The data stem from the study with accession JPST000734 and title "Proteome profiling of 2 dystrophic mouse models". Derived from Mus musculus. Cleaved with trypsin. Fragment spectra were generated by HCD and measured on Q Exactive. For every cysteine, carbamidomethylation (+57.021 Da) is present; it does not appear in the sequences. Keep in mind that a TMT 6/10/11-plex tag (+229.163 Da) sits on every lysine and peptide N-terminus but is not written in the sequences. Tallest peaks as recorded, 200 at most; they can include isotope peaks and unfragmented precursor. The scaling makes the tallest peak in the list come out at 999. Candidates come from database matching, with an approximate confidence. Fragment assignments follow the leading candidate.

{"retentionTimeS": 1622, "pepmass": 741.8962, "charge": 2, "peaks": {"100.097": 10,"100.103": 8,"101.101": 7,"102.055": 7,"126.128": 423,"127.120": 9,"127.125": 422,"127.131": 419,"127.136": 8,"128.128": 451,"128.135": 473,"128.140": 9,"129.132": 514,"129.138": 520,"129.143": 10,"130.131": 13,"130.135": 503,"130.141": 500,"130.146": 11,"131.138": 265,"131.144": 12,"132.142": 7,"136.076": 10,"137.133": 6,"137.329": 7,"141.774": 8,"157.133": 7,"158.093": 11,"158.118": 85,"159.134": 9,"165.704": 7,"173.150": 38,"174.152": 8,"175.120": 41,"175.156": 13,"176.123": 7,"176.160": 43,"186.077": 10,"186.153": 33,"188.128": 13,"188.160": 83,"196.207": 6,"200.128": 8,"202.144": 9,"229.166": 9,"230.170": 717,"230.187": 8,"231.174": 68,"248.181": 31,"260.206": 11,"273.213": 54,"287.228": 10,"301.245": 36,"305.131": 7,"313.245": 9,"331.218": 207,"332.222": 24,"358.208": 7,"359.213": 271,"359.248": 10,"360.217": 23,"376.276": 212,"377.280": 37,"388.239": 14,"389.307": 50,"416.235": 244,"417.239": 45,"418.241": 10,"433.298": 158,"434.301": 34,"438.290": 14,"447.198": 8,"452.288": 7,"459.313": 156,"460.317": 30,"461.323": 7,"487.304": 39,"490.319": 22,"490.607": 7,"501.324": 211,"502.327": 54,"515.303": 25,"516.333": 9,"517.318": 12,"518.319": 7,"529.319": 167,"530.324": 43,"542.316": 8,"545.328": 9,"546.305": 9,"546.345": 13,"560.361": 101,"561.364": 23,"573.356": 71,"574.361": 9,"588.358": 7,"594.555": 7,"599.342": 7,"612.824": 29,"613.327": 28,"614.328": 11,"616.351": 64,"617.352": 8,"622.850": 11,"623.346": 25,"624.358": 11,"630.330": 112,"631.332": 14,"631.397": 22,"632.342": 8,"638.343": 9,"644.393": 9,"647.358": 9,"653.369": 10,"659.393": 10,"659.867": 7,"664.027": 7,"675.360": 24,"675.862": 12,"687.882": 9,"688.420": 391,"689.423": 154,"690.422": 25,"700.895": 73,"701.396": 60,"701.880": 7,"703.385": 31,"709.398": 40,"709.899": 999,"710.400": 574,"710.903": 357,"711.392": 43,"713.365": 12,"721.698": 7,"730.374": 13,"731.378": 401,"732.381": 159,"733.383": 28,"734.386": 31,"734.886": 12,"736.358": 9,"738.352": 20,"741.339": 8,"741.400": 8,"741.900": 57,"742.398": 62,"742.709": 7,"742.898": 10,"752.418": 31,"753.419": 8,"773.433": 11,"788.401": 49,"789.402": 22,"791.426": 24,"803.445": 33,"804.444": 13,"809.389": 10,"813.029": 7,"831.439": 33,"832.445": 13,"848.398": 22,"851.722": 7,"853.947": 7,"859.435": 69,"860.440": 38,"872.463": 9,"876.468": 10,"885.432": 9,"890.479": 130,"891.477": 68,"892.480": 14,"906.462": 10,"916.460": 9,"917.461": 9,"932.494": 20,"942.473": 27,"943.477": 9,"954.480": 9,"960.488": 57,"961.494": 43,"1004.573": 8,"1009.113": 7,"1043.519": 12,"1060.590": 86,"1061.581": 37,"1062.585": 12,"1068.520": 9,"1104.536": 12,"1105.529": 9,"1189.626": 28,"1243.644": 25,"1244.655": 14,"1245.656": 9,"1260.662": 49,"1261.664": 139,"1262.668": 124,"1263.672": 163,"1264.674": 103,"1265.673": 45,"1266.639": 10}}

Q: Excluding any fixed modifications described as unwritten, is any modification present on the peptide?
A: Yes, as follows: oxidation on M9.

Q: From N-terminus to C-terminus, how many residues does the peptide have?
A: Its length is 10 residues.

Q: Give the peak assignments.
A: [(376.28, "y1 +K"), (624.36, "y3 +TM[Oxidation]"), (752.42, "y5 +GA"), (954.48, "y7 +SD"), (359.21, "b1 +E"), (416.24, "b2 +G"), (529.32, "b3 +I"), (616.35, "b4 +S"), (731.38, "b5 +D"), (788.40, "b6 +G"), (859.44, "b7 +A"), (960.49, "b8 +T"), (359.25, "y1-NH3"), (459.31, "y2-CH4SO"), (560.36, "y3-CH4SO"), (631.40, "y4-CH4SO"), (688.42, "y5-CH4SO"), (803.45, "y6-CH4SO"), (890.48, "y7-CH4SO"), (1060.59, "y9-CH4SO"), (713.37, "b5-H2O"), (942.47, "b8-H2O"), (1043.52, "b9-CH4SO"), (331.22, "a1"), (388.24, "a2"), (501.32, "a3"), (588.36, "a4"), (703.39, "a5"), (831.44, "a7"), (932.49, "a8"), (709.90, "precursor-CH4SO^2"), (741.90, "precursor^2"), (102.06, "Imm-E"), (230.17, "intact tag"), (126.13, "reporter"), (127.12, "reporter"), (127.13, "reporter"), (127.13, "reporter"), (127.14, "reporter"), (128.13, "reporter"), (128.14, "reporter"), (128.14, "reporter"), (129.13, "reporter"), (129.14, "reporter"), (129.14, "reporter"), (130.13, "reporter"), (130.14, "reporter"), (130.14, "reporter"), (130.15, "reporter"), (131.14, "reporter"), (131.14, "reporter"), (132.14, "reporter M+1"), (231.17, "intact tag M+1"), (332.22, "a1 M+1"), (360.22, "b1 M+1"), (377.28, "y1 M+1"), (417.24, "b2 M+1"), (418.24, "b2 M+2"), (460.32, "y2-CH4SO M+1"), (461.32, "y2-CH4SO M+2"), (502.33, "a3 M+1"), (530.32, "b3 M+1"), (561.36, "y3-CH4SO M+1"), (617.35, "b4 M+1"), (689.42, "y5-CH4SO M+1"), (690.42, "y5-CH4SO M+2"), (710.40, "precursor-CH4SO^2 M+1"), (710.90, "precursor-CH4SO^2 M+2"), (732.38, "b5 M+1"), (733.38, "b5 M+2"), (742.40, "precursor^2 M+1"), (742.90, "precursor^2 M+2"), (753.42, "y5 M+1"), (789.40, "b6 M+1"), (804.44, "y6-CH4SO M+1"), (832.45, "a7 M+1"), (860.44, "b7 M+1"), (891.48, "y7-CH4SO M+1"), (892.48, "y7-CH4SO M+2"), (943.48, "b8-H2O M+1"), (961.49, "b8 M+1")]

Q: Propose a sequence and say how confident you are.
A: EGISDGATM[Oxidation]K
Assignment confidence: firm, 99%

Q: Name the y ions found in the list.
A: y1, y3, y5 and y7.

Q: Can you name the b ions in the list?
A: b1, b2, b3, b4, b5, b6, b7 and b8.